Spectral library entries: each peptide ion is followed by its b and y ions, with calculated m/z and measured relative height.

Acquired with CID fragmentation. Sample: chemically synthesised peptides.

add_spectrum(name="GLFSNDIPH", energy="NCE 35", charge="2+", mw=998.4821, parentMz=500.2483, masses=[415.196, 682.315, 829.384, 253.130, 595.283, 318.181, 366.214, 405.213, 481.241, 747.367, 171.113, 634.283, 471.738], heights=[100.0, 36.1, 25.0, 19.4, 13.9, 11.1, 11.1, 8.3, 8.3, 8.3, 5.6, 5.6, 2.8], label=["y7^2", "y6", "y7", "y2", "y5", "b3", "y3", "b4", "y4", "b7", "b2", "b6", "y8^2"])

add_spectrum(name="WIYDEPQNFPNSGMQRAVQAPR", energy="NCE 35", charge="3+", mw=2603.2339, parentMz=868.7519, masses=[949.476, 1153.043, 836.920, 706.365, 1071.511, 707.304, 1013.997, 779.899, 804.356, 1193.526, 272.172, 1209.585, 1167.042, 578.261, 797.474, 300.171, 557.301, 570.336, 641.373, 657.838, 900.950, 982.441, 1046.458, 1131.523, 463.234, 471.267, 528.790, 600.817, 932.415, 1017.960, 1056.573, 1067.494, 1113.595, 1215.568, 1314.670, 925.533, 1200.627], heights=[100.0, 78.0, 33.0, 32.0, 25.0, 13.0, 11.0, 10.0, 10.0, 8.0, 6.0, 6.0, 5.0, 4.0, 4.0, 3.0, 3.0, 3.0, 3.0, 3.0, 3.0, 3.0, 3.0, 3.0, 2.0, 2.0, 2.0, 2.0, 2.0, 2.0, 2.0, 2.0, 2.0, 2.0, 2.0, 1.0, 1.0], label=["y17^2", "y20^2", "y15^2", "y13^2", "y19^2", "b5", "y18^2", "y14^2", "b6", "b9", "y2", "y21^2", "b20^2", "b4", "y7", "b2", "y10^2", "y5", "y6", "y12^2", "y16^2", "b16^2", "b8", "b19^2", "b3", "y4", "y9^2", "y11^2", "b7", "b17^2", "y9", "b18^2", "y10", "b21^2", "y12", "y8", "y11"])

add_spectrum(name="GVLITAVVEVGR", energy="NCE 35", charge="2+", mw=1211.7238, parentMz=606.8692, masses=[830.473, 460.251, 559.320, 658.388, 753.487, 654.419, 729.425, 555.350, 981.598, 331.209, 882.529, 484.313, 943.557, 270.181, 383.265, 232.140, 528.824, 1038.619, 578.358, 1056.641, 472.282, 175.119], heights=[100.0, 74.0, 71.0, 63.0, 55.0, 48.0, 48.0, 43.0, 35.0, 30.0, 30.0, 27.0, 27.0, 26.0, 26.0, 20.0, 20.0, 15.0, 9.0, 7.0, 4.0, 2.0], label=["y8", "y4", "y5", "y6", "b8", "b7", "y7", "b6", "b10", "y3", "b9", "b5", "y9", "b3", "b4", "y2", "y10^2", "b11", "y11^2", "y10", "y9^2", "y1"])

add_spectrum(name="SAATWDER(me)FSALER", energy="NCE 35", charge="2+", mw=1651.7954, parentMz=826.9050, masses=[511.275, 1478.691, 446.754, 722.383, 575.315, 747.870, 1349.648, 783.389, 712.352, 892.500, 417.246, 488.283, 568.788, 661.828, 931.427, 1021.543, 1165.527, 1236.564, 331.161, 583.267, 1078.495, 304.162, 632.267, 761.310, 1136.569], heights=[100.0, 26.0, 24.0, 23.0, 11.0, 9.0, 9.0, 6.0, 5.0, 5.0, 4.0, 4.0, 4.0, 4.0, 4.0, 4.0, 4.0, 4.0, 3.0, 3.0, 3.0, 2.0, 2.0, 2.0, 2.0], label=["y8^2", "b13", "y7^2", "y6", "y5", "y12^2", "b12", "y13^2", "y11^2", "y7", "y3", "y4", "y9^2", "y10^2", "b8", "y8", "b10", "b11", "b4", "b10^2", "b9", "y2", "b6", "b7", "y9"])